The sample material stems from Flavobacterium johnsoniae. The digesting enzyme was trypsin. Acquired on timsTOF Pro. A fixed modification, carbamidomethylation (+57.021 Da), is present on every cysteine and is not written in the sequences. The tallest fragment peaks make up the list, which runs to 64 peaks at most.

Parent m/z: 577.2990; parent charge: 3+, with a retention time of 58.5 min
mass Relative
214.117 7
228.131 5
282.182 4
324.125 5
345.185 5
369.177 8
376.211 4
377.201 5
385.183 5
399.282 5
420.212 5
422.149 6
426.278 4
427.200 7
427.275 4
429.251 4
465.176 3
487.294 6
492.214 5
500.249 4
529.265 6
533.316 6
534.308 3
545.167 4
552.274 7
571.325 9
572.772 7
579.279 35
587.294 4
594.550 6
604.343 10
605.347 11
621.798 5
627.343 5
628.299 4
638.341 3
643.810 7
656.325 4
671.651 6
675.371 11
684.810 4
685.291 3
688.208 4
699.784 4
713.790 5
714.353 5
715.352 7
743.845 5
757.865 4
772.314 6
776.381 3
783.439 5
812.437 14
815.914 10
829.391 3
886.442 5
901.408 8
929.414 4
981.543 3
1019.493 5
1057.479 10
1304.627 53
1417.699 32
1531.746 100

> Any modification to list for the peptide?
Modifications to report: none.

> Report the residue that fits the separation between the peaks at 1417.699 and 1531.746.
A gap of 114.047 fits asparagine (N), residue mass 114.043.

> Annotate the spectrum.
214.117  int VN
420.212  y4
426.278  b4
579.279  y11++
604.343  y6
643.810  y12-H2O++
675.371  y7
757.865  y14-NH3++
812.437  y8
815.914  y15++
1304.627  y12
1417.699  y13
1531.746  y14

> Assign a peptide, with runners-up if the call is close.
VVNLFTEDHAALTGSR, firm

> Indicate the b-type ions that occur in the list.
b4.

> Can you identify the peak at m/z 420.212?
m/z: 420.212 | Ion: y4 | Description: the last 4 residues (TGSR), charge 1+

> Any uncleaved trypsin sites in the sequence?
No, none.